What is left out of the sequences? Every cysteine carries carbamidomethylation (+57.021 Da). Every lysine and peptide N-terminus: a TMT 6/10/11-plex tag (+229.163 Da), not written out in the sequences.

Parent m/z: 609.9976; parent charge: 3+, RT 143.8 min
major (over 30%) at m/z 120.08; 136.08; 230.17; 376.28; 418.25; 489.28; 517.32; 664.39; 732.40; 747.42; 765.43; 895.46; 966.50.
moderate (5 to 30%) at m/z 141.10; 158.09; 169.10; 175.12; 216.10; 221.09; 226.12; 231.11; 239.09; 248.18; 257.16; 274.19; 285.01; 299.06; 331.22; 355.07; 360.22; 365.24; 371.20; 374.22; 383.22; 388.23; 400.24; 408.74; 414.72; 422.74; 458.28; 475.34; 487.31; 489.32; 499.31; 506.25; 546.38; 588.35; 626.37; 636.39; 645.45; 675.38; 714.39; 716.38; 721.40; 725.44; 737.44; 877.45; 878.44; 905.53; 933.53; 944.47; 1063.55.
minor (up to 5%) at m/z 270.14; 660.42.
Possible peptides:
* TSVFTPAYGSVTNVR | high
Formula: C79[13C]4H131N20[15N]O25
Calculated mass: 1826.9730 Da
Mass error: -1.1 ppm
Backbone bonds with an ion: 14 of 14
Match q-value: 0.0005
Observed mass: 1826.971 Da
Fragment ions: F immonium (120.08), Y immonium (136.08), internal PA-28 (141.10), y1-17 (158.09), internal PA (169.10), y1 (175.12), internal TN (216.10), internal YG (221.09), cleaved tag (230.17), y2-17 (257.16), internal TPA (270.14), y2 (274.19), b1 (331.22), y3-17 (371.20), y3 (388.23), b2-18 (400.24), b2 (418.25), y4 (489.28), a3 (489.32), b3-18 (499.31), b3 (517.32), y5 (588.35), a4 (636.39), b4 (664.39), y6 (675.38), y7-18 (714.39), y7 (732.40), a5 (737.44), b5-18 (747.42), b5 (765.43), y8-18 (877.45), y8-17 (878.44), y8 (895.46), a7 (905.53), b7 (933.53), y9 (966.50), y10 (1063.55)
Probable second peptide in the scan: VEPAVIEAQNAVK/3 at m/z 609.36, with y1 (376.28), b2 (458.28), y2 (475.34), y3 (546.38), b4 (626.37), y4 (660.42), b5 (725.44)

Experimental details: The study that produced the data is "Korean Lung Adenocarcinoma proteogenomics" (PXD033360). Species: Homo sapiens. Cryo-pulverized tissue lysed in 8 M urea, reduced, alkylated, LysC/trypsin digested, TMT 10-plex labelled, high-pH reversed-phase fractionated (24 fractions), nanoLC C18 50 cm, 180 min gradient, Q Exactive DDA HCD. Experimental condition: material: lung tissue; clinical group: never-smoker lung adenocarcinoma without EGFR or ALK alteration; extract: tryptic peptides, high-pH reversed-phase fraction, global proteome; fraction: 12. The digest was prepared with trypsin. Spectra from Q Exactive, fragmentation method HCD.